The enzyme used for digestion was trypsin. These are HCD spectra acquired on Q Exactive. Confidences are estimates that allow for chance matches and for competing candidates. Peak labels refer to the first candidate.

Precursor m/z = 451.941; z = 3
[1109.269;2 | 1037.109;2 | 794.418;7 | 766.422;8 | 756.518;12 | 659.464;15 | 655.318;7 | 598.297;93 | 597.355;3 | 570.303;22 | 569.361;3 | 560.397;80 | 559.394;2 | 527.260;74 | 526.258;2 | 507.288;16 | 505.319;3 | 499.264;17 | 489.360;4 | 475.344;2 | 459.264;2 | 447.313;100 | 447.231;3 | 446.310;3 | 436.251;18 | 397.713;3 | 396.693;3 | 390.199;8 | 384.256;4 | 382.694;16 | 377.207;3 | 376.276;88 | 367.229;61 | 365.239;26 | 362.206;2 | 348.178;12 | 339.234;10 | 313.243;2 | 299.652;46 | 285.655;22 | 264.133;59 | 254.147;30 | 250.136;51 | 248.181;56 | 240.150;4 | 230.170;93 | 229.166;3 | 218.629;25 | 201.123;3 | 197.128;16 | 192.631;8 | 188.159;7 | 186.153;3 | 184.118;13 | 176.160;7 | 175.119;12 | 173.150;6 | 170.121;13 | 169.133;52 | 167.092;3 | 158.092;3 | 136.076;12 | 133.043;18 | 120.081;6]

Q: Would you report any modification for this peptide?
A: Yes, it carries a TMT 6/10/11-plex tag on the N-terminus, carbamidomethylation on C2 and a TMT 6/10/11-plex tag on K8.

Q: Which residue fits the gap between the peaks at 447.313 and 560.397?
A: The residue matching the gap of 113.084 is leucine or isoleucine (L/I), residue mass 113.084.

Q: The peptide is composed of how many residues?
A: Residue count: 8.

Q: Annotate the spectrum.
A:
376.28 y1 +K[+229.1629]
447.31 y2 +A
560.40 y3 +L
659.46 y4 +V
756.52 y5 +P
367.23 b1 +[+229.1629]-H
184.12 b1++
527.26 b2 +C[+57.0215]
264.13 b2++
598.30 b3 +A
299.65 b3++
348.18 b4++ +P
794.42 b5 +V
397.71 b5++
339.23 a1
499.26 a2
570.30 a3
766.42 a5
169.13 int PV-CO
197.13 int PV
133.04 Imm-C(cam)
230.17 cleaved tag

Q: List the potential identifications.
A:
* [+229.1629]-HC[+57.0215]APVLAK[+229.1629] (prob. 0.99)

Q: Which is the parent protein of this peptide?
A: Transcription initiation factor TFIID subunit 6 (TAF6, P49848), residues 430 to 437.

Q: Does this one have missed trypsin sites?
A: None present.

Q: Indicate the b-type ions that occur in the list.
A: b1, b2, b3, b4 and b5.